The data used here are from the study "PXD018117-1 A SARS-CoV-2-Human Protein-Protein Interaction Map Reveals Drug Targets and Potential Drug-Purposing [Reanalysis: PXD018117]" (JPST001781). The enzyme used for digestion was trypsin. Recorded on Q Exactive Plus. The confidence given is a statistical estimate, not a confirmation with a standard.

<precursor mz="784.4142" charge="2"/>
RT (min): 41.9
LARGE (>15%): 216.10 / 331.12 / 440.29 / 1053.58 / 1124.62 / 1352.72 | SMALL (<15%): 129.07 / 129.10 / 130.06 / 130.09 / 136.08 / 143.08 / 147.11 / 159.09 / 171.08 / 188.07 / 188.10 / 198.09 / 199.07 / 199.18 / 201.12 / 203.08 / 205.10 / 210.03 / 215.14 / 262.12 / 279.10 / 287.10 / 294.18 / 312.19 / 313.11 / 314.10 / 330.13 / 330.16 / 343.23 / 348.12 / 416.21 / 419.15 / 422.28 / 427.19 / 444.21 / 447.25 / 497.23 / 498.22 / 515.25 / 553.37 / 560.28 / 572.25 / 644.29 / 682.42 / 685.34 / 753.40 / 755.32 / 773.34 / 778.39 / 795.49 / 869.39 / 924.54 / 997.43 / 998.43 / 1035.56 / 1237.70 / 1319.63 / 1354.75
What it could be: {"NTDIAEELELPPVK": "near certain, 99%"}
PTMs: none
Explained intensity: 83%
Backbone bonds with an ion: 11 of 13
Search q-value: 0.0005
Ion assignments:
  129.10 y1-H2O
  130.09 y1-NH3
  147.11 y1
  188.10 a2
  198.09 b2-H2O
  199.07 b2-NH3
  216.10 b2
  294.18 int. PPV
  313.11 b3-H2O
  314.10 b3-NH3
  330.13 int. AEE
  330.16 int. TDI
  331.12 b3
  343.23 y3
  416.21 a4
  422.28 y4-H2O
  440.29 y4
  444.21 b4
  497.23 b5-H2O
  498.22 b5-NH3
  515.25 b5
  553.37 y5
  644.29 b6
  682.42 y6
  755.32 b7-H2O
  773.34 b7
  795.49 y7
  869.39 b8-NH3
  924.54 y8
  998.43 b9-NH3
  1035.56 y9-H2O
  1053.58 y9
  1124.62 y10
  1237.70 y11
  1352.72 y12